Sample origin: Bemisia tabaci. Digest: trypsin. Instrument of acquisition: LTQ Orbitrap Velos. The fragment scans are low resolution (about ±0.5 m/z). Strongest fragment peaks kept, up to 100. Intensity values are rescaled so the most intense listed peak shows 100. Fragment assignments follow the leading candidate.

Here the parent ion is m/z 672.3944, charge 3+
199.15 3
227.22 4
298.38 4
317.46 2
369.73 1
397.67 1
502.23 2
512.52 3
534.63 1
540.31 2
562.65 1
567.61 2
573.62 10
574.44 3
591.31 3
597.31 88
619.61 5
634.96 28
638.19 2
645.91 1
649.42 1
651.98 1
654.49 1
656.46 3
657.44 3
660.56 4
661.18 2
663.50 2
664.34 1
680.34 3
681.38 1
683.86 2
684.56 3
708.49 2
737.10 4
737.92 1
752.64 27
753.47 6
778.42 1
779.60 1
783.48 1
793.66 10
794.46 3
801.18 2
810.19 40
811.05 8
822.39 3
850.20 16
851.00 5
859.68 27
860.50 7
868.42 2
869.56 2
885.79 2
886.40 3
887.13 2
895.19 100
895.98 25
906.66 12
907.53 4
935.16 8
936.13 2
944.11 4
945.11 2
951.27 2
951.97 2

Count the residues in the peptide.
Residue count: 18.

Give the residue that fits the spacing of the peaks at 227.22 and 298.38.
For a gap of 71.16, the match is alanine (A), with residue mass 71.04.

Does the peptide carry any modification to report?
No, none to report.

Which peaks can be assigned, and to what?
b2+ at 227.22; b3+ at 298.38; y15+++ at 573.62; y16+++ at 597.31; y11++ at 619.61; y17+++ at 634.96; y6+ at 656.46; b12++ at 680.34; y12++ at 683.86; b13++ at 737.10; y13++ at 752.64; b14++ at 793.66; y14++ at 810.19; b15++ at 850.20; y15++ at 859.68; y16++ at 895.19; b16++ at 906.66; b17++ at 935.16

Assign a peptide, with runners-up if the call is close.
LLAVDHENVRPDILILGK (99%)

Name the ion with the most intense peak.
For m/z 895.19, the assignment is y16++: the last 16 residues (AVDHENVRPDILILGK), charge 2+.

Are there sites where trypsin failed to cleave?
None.

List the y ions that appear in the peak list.
y6, y11, y12, y13, y14, y15, y16 and y17.